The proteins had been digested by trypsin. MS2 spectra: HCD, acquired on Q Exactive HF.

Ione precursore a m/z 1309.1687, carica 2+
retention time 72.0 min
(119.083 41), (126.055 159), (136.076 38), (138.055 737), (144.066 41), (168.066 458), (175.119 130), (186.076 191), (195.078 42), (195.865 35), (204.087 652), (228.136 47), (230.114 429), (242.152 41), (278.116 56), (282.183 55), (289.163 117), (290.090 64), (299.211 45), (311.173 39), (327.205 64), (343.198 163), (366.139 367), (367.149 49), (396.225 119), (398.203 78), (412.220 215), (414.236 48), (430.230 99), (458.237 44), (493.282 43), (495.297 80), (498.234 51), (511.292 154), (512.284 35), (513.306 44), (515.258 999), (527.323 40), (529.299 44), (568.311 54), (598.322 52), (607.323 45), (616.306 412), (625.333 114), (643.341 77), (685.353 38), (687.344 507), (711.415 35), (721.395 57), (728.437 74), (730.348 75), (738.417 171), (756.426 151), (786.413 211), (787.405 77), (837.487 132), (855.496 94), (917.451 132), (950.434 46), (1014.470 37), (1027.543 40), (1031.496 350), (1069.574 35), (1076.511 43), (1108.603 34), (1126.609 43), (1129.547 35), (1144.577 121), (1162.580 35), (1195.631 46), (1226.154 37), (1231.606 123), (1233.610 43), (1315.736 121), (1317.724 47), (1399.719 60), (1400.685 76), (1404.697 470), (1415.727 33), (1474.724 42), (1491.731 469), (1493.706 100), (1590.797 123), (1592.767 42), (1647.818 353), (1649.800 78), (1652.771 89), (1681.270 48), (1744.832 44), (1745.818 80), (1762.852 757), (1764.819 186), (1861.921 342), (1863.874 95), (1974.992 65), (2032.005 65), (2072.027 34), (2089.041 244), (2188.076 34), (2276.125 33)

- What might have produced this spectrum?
  TQLSVGGLVN[+0.9840]GVSPYINMVATPENR
P(correct): 99%

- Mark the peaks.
  175.119 y_1
289.163 y_2
515.258 y_4
616.306 y_5
687.344 y_6
786.413 y_7
917.451 y_8
1031.496 y_9
1144.577 y_10
1404.697 y_12
1491.731 y_13
1590.797 y_14
1647.818 y_15
1762.852 y_16
1861.921 y_17
1974.992 y_18
2032.005 y_19
2089.041 y_20
230.114 b_2
343.198 b_3
430.230 b_4
529.299 b_5
643.341 b_7
756.426 b_8
855.496 b_9
1027.543 b_11
1126.609 b_12
498.234 y_4-NH3
1014.470 y_9-NH3
1744.832 y_16-H2O
1745.818 y_16-NH3
2072.027 y_20-NH3
412.220 b_4-H2O
511.292 b_5-H2O
568.311 b_6-H2O
625.333 b_7-H2O
738.417 b_8-H2O
837.487 b_9-H2O
1108.603 b_12-H2O
1195.631 b_13-H2O
228.136 internal IN
242.152 internal QL
327.205 internal VGGL
136.076 Y immonium